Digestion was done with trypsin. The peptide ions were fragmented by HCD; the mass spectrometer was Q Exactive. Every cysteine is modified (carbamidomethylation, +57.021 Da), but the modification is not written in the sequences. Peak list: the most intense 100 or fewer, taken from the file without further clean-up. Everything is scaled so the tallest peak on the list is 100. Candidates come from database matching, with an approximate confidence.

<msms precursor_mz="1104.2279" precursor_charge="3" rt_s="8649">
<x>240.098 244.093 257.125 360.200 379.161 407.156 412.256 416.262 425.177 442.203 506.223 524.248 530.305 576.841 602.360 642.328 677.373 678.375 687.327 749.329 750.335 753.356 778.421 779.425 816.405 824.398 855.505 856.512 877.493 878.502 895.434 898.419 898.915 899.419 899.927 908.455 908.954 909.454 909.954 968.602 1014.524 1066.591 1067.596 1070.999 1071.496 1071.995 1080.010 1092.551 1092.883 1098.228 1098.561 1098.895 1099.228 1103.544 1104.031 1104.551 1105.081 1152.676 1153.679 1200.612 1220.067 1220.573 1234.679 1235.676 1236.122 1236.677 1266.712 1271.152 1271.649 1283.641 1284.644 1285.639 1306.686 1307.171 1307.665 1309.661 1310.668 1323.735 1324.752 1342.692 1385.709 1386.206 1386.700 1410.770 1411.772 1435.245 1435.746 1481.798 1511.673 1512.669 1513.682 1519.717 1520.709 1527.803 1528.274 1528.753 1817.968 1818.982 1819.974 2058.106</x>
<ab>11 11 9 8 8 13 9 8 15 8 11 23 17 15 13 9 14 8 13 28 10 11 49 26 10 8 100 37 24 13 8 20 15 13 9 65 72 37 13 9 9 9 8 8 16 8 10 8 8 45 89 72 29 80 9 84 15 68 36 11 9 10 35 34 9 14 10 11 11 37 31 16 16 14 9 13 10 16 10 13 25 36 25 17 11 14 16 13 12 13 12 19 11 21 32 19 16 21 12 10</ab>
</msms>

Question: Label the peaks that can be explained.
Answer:
- 240.10: b2-17
- 257.13: b2
- 416.26: y3
- 425.18: b4-17
- 442.20: b4
- 524.25: b5-17
- 576.84: y11^2
- 602.36: y5
- 753.36: b8-17
- 824.40: b9-17
- 855.51: y8
- 856.51: y8 M+1
- 895.43: b10-17
- 968.60: y9
- 1071.00: b23-18^2
- 1071.50: b23-17^2
- 1072.00: b23-17^2 M+1
- 1080.01: b23^2
- 1098.23: parent-18^3
- 1098.56: parent-18^3 M+1
- 1098.90: parent-18^3 M+2
- 1099.23: parent-18^3 M+3
- 1152.68: y11
- 1153.68: y11 M+1
- 1220.07: b26-17^2
- 1220.57: b26-17^2 M+1
- 1266.71: y12
- 1271.15: y26^2
- 1271.65: y26^2 M+1
- 1306.69: y27^2
- 1323.74: y13
- 1385.71: y29^2
- 1386.21: y29^2 M+1
- 1386.70: y29^2 M+2
- 1410.77: y14
- 1411.77: y14 M+1
- 1435.25: y30^2
- 1435.75: y30^2 M+1
- 1481.80: y15
- 1527.80: y32^2

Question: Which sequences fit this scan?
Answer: QQGQVSAAAASASQKEESAASGNPSLPGVSVLQR
Posterior probability: 0.99
Other possibilities: none

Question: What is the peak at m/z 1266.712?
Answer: The peak at m/z 1266.712 is y12: the last 12 residues (NPSLPGVSVLQR), charge 1+.

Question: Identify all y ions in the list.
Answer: y3, y5, y8, y9, y11, y12, y13, y14, y15, y26, y27, y29, y30 and y32.

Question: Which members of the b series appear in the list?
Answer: b2, b4 and b23.